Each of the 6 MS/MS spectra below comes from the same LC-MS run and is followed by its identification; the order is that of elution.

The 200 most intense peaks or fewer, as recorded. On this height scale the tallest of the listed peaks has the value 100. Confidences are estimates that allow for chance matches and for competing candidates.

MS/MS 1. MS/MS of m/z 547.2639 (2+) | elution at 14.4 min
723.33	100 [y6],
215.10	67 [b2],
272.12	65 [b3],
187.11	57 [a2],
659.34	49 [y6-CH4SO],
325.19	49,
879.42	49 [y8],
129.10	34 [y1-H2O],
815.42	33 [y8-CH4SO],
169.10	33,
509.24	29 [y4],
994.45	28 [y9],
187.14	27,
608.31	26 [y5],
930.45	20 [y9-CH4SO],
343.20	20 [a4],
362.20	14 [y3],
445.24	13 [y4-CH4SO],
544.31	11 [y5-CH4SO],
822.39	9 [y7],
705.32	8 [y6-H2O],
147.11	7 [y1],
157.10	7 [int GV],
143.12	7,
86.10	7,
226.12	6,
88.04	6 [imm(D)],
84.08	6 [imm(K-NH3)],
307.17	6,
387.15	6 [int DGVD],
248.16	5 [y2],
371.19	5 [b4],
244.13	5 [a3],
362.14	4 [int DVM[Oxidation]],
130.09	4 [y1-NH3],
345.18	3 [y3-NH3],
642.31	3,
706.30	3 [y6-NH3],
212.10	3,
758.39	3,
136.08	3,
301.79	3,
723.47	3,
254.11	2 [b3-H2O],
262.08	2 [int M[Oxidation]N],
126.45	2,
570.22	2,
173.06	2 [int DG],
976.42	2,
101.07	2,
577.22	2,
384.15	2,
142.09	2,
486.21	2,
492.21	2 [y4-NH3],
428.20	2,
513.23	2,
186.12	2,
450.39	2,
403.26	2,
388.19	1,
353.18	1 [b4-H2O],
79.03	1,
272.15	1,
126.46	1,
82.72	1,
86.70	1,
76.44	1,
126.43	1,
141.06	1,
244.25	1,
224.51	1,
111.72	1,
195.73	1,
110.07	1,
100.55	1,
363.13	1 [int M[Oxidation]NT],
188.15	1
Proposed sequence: VDGVDVM[Oxidation]NTK
Certainty: high, 99%
Mass error: +1.0 ppm; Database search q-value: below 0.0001; Protein: Glucose-6-phosphate isomerase (SMACR_00816, A0A8S9A3C7); Order not fixed by the main ion series: none

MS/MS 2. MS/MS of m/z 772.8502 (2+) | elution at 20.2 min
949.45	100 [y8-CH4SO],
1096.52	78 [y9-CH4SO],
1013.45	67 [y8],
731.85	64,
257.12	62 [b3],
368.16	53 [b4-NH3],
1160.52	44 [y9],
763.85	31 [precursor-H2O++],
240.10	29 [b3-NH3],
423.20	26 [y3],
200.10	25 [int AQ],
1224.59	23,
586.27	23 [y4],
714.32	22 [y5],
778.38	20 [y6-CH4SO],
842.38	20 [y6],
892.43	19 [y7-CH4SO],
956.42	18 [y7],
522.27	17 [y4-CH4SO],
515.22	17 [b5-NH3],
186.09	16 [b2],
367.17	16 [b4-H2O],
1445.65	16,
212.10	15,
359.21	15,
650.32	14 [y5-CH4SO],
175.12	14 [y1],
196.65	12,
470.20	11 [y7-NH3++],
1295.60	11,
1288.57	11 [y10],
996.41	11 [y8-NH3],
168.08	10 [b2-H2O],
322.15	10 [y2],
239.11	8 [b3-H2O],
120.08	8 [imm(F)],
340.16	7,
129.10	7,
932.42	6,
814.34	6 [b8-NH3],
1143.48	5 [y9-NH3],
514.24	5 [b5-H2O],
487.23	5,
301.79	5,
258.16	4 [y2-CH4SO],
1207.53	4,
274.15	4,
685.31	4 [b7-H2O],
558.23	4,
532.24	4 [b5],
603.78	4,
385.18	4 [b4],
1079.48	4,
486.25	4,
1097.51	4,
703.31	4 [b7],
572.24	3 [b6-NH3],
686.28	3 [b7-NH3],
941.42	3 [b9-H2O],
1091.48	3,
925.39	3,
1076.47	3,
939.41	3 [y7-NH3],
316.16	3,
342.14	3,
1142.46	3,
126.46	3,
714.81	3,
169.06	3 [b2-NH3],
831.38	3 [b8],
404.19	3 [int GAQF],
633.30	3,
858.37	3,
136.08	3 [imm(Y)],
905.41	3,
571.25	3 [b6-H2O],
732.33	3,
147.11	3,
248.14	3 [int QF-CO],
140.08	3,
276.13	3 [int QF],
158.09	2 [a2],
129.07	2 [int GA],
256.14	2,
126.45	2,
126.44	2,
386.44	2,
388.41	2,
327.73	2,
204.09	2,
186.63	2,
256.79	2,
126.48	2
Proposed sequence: QGAQFGNQQYTM[Oxidation]R
Certainty: high, 99%
Mass error: +1.3 ppm; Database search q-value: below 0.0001; Protein: Rhamnogalacturonase A/B/Epimerase-like pectate lyase domain-containing protein (SMACR_09111, A0A8S8ZIC8); Order not fixed by the main ion series: Q1-G2

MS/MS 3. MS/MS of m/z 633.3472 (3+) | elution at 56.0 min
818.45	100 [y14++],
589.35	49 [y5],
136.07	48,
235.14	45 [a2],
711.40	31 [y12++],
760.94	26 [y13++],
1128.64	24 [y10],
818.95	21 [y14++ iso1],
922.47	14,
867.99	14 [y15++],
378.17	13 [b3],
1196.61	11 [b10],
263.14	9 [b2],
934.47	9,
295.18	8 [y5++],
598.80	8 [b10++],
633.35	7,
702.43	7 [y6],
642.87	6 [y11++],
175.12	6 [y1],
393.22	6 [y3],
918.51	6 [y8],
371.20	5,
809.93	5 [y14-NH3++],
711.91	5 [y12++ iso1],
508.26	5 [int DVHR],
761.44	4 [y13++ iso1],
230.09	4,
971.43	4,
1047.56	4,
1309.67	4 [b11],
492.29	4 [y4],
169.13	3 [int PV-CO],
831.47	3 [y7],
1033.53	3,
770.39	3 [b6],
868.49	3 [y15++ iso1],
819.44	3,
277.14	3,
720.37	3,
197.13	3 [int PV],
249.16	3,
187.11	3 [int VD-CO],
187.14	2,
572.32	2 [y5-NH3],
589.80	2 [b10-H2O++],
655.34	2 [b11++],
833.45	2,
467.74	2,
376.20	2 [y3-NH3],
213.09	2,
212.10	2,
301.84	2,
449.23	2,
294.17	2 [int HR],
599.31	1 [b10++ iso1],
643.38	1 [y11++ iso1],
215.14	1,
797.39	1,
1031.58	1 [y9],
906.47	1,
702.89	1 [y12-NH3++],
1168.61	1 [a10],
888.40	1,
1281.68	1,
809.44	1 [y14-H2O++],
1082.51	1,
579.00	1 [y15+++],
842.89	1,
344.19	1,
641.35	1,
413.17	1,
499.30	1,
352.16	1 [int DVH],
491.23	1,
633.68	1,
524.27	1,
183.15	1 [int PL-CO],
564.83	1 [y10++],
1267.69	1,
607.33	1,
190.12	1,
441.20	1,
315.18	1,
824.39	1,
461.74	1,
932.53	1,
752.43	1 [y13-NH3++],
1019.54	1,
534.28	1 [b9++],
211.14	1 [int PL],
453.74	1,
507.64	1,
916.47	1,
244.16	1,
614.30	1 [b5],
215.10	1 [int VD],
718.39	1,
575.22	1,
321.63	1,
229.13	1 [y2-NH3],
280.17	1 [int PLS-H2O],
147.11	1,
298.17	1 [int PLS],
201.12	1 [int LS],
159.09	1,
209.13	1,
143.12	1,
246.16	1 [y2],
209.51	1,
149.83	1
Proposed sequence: YVDVHRPLSEIPVFAR
Certainty: high, 99%
Mass error: -0.7 ppm; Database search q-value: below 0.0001; Protein: alpha-glucosidase (SMACR_08406, A0A8S8ZKS2); Order not fixed by the main ion series: none

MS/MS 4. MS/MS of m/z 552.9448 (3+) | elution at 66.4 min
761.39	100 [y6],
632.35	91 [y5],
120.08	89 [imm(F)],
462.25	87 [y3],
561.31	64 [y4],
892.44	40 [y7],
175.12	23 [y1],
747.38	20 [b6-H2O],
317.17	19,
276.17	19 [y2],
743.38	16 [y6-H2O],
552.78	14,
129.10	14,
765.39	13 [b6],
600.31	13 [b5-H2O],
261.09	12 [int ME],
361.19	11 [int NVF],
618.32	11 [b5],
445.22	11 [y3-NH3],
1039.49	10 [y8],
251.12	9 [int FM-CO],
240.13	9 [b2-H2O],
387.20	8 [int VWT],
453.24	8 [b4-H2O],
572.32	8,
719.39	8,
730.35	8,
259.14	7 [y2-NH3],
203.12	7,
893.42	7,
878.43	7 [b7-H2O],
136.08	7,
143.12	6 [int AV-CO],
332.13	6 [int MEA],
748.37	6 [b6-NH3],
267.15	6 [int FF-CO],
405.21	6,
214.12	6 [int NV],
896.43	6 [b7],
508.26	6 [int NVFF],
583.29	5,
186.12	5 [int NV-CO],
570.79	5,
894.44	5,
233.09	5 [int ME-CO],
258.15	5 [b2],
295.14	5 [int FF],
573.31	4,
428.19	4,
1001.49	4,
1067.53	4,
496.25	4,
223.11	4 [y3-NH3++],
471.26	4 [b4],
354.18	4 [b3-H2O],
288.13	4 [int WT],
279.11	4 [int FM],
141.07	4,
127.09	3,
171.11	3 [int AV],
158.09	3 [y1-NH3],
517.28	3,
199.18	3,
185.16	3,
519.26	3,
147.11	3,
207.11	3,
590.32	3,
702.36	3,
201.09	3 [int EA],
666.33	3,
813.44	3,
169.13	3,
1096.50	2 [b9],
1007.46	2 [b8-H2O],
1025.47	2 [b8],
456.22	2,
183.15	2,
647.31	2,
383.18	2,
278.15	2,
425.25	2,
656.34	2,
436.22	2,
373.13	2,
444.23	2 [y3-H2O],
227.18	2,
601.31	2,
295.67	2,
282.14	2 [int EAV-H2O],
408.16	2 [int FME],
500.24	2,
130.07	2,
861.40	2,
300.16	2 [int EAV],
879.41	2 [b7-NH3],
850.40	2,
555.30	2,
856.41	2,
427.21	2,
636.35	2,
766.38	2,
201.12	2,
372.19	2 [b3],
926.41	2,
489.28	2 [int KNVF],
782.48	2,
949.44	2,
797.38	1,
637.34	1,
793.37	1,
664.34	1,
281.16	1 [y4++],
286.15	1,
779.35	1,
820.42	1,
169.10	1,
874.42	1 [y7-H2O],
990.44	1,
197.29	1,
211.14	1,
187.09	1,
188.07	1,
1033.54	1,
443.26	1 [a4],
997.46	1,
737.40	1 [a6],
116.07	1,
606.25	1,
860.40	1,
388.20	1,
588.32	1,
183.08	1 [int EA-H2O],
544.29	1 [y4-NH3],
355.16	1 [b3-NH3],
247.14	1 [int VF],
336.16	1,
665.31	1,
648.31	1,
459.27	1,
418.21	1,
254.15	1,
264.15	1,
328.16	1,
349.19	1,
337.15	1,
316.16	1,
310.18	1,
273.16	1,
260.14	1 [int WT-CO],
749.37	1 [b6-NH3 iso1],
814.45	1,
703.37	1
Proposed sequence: EKNVFFMEAVWTR
Certainty: high, 99%
Mass error: -0.3 ppm; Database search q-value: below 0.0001; Protein: D-xylose 1-dehydrogenase (NADP(+), D-xylono-1,5-lactone-forming) (SMACR_02411, A0A8S8ZI70); Order not fixed by the main ion series: E1-K2

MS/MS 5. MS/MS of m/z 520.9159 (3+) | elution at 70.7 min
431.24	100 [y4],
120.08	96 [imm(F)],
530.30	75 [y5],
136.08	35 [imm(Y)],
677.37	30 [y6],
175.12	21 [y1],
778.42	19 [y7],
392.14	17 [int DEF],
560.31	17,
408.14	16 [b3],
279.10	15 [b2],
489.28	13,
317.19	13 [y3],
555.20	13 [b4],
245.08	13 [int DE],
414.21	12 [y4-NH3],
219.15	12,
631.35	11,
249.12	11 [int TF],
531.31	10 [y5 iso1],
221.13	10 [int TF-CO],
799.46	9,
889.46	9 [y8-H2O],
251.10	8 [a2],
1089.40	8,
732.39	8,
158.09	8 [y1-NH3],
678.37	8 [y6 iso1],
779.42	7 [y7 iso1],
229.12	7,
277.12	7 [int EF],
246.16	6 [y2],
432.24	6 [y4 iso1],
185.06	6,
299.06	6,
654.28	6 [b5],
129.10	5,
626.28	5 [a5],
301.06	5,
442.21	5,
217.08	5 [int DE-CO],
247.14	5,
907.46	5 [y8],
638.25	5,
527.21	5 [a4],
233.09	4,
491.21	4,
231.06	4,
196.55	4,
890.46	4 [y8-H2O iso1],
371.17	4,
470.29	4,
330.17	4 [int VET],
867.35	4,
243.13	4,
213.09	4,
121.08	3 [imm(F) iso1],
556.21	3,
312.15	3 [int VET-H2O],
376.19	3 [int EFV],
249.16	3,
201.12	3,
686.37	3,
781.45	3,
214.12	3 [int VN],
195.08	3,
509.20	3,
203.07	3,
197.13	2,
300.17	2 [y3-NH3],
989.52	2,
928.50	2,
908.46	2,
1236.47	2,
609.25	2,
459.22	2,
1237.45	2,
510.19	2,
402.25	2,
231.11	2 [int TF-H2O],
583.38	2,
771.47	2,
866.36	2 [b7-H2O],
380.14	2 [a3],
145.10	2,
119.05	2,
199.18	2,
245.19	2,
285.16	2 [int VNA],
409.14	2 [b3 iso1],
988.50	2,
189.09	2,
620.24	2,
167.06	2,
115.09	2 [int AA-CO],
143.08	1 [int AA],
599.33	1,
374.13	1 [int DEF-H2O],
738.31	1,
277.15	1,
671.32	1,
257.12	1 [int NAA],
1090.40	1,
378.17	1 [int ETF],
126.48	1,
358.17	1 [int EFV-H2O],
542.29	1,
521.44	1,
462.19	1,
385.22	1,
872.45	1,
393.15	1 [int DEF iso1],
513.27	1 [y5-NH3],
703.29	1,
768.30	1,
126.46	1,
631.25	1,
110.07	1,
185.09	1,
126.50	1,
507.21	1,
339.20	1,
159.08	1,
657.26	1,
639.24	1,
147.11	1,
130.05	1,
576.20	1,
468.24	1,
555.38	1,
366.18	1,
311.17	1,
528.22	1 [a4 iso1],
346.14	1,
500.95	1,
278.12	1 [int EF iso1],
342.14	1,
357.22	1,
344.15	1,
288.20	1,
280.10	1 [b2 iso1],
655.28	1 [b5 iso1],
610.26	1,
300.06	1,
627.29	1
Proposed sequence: YDEFVETFVNAAR
Certainty: high, 99%
Mass error: +0.2 ppm; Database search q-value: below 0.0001; Protein: Malic enzyme (SMACR_00563, A0A8S9A138); Order not fixed by the main ion series: Y1-D2

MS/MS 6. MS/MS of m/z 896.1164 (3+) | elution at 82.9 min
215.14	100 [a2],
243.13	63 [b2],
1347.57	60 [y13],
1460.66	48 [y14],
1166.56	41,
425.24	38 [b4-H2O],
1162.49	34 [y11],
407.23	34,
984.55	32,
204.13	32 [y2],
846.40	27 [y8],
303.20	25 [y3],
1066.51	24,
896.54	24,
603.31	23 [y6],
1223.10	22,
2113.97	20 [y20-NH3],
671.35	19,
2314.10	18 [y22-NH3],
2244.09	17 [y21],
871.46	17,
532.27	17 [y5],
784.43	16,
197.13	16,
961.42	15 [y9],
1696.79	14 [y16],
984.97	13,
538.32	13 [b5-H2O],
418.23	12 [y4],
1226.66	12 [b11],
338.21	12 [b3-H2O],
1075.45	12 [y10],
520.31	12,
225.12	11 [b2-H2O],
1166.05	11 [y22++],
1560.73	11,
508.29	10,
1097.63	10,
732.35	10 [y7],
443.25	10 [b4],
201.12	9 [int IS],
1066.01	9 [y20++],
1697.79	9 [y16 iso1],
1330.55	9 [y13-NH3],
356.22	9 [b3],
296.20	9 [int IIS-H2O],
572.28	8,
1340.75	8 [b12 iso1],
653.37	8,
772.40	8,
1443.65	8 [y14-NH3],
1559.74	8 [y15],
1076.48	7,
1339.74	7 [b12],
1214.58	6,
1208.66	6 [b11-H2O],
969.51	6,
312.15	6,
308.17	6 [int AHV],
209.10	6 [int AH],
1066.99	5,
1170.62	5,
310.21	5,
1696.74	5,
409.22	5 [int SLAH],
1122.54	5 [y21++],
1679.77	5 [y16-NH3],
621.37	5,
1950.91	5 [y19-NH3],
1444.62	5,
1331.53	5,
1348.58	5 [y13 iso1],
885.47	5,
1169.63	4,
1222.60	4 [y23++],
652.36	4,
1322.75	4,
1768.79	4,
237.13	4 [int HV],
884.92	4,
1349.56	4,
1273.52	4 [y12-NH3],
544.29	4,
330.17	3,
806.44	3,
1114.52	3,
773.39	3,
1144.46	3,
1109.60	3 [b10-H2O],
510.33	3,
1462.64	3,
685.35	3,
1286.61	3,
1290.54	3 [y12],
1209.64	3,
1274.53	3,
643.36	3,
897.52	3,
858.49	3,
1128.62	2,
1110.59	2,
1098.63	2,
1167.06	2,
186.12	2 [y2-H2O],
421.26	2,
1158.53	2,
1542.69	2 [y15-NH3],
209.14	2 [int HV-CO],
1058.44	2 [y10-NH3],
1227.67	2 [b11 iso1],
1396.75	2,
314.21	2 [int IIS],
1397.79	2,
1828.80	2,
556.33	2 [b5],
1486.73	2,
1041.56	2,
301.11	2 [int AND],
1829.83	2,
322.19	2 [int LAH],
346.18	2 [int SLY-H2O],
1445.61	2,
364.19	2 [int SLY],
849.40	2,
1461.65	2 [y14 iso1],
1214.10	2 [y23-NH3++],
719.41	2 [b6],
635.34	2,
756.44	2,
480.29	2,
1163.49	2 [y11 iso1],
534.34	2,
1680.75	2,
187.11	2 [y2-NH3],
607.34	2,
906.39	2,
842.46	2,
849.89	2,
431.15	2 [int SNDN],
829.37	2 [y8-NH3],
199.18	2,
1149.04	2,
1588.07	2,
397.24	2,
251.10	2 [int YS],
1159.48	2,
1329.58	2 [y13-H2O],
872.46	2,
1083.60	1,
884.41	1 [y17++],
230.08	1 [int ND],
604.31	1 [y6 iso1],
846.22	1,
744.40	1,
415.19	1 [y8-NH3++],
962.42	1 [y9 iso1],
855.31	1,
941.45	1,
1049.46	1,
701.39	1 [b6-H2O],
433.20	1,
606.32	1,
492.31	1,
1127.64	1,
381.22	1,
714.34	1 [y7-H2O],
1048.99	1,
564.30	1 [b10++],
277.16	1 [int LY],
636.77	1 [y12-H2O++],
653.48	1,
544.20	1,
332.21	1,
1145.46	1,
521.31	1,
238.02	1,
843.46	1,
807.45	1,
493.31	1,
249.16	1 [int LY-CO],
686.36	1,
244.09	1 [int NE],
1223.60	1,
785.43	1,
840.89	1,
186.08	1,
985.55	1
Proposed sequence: EIISLYSLAHVLGQSNDNEANDVGK
Certainty: high, 99%
Mass error: +1.0 ppm; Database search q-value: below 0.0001; Protein: DEAD/DEAH box helicase (SMACR_01134, A0A8S8ZM46); Order not fixed by the main ion series: E1-I2, S7-L8, G24-K25

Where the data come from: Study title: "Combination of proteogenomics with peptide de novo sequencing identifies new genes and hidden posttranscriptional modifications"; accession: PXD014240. The sample was prepared from Sordaria macrospora. Recorded for this sample: strain: R19027 (wild type); genotype: wild type; genome: PRJNA391581; material: mycelium; time: 7 days; medium: BMM liquid medium; method: trypsin digestion, pH 8. Proteolysis: trypsin.